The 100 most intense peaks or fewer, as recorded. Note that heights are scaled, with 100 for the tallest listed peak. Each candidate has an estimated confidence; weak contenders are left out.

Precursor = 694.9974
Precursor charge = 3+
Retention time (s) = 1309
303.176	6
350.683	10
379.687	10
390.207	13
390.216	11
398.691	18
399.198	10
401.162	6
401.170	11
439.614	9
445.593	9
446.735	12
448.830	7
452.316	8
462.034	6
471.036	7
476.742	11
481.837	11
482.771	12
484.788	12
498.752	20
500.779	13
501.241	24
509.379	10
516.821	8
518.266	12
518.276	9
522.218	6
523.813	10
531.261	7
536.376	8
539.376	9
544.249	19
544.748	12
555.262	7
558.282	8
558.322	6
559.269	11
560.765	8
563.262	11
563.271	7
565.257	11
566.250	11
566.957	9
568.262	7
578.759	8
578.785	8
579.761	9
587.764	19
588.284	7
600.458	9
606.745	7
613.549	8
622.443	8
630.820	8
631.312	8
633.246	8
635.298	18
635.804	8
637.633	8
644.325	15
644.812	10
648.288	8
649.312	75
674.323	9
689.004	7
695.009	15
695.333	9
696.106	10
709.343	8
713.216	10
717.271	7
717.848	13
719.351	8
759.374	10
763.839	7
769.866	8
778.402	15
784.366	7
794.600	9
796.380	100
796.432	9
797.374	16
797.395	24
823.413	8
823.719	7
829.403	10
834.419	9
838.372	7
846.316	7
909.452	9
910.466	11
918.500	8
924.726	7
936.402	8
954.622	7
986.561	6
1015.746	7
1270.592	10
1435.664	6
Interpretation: IKGGSDEAAEESLFMQSQR
How sure: 0.99
PTMs: none
Elemental formula: C86H139N25O33S
Calculated mass: 2081.9688 Da
Precursor mass error: +0.8 ppm
Matched intensity: 38%
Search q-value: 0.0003
Neutral mass: 2081.970 Da
Ions assigned:
mz,ion
303.176,y(2)
379.687,b(8)^2
390.207,y(3)
398.691,y(6)^2
498.752,y(8)^2
501.241,y(4)-NH3
518.266,y(4)
544.249,b(11)^2
544.748,b(11)^2 iso1
558.282,b(6)
563.271,y(9)^2
578.759,b(12)-H2O^2
587.764,b(12)^2
635.298,b(13)-H2O^2
635.804,b(13)-H2O^2 iso1
649.312,y(5)
689.004,precursor-H2O^3
717.848,b(14)^2
796.380,y(6)
829.403,b(9)
838.372,b(16)-H2O^2
909.452,y(7)
1270.592,b(13)-NH3

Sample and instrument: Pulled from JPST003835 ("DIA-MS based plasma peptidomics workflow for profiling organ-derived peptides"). Sample source (organism): Mus musculus. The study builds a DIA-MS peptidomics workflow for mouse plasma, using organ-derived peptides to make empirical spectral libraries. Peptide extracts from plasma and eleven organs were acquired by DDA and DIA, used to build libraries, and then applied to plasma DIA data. Sample conditions: material: muscle; extract: endogenous peptide extract. Peptides analyzed as is, no protease digest. Analysis was carried out on timsTOF HT.